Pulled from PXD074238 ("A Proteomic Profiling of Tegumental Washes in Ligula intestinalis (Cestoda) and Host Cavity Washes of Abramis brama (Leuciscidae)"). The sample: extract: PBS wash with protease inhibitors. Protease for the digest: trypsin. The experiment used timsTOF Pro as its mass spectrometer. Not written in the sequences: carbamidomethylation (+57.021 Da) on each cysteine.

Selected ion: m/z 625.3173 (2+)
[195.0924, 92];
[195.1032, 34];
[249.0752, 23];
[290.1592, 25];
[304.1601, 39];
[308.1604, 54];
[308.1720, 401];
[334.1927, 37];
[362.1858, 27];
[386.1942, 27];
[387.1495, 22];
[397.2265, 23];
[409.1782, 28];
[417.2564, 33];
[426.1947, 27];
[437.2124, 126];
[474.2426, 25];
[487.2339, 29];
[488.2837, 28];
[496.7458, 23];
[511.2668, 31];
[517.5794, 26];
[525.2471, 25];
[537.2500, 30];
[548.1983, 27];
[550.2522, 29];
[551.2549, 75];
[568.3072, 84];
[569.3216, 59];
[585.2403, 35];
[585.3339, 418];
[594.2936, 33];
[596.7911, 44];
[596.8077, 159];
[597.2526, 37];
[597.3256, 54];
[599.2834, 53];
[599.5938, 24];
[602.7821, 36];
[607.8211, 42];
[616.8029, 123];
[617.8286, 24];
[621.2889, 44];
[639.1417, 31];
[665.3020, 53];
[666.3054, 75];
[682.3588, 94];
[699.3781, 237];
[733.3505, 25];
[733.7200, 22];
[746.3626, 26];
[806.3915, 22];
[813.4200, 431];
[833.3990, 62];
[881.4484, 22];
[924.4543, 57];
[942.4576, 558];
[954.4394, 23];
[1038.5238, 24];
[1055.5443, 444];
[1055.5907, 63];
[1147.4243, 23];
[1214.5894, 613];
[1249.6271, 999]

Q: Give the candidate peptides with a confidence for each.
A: GHLENNPALER - high, 99%

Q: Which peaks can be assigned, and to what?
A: {"y2": 304.16, "y4": 488.28, "y5": 585.33, "y6": 699.38, "y7": 813.42, "y8": 942.46, "y9": 1055.54, "y10^2+": 596.81, "b3": 308.17, "b4": 437.21, "b5": 551.25, "b6": 665.30, "b8": 833.40, "y5-NH3": 568.31, "y6-NH3": 682.36, "y8-H2O": 924.45, "y9-NH3": 1038.52, "b3-H2O": 290.16, "prec-NH3^2+": 616.80, "prec": 1249.63}

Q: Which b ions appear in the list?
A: b3, b4, b5, b6 and b8.

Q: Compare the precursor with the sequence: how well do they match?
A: From the calculated m/z, 625.3178, an error of -0.8 ppm follows.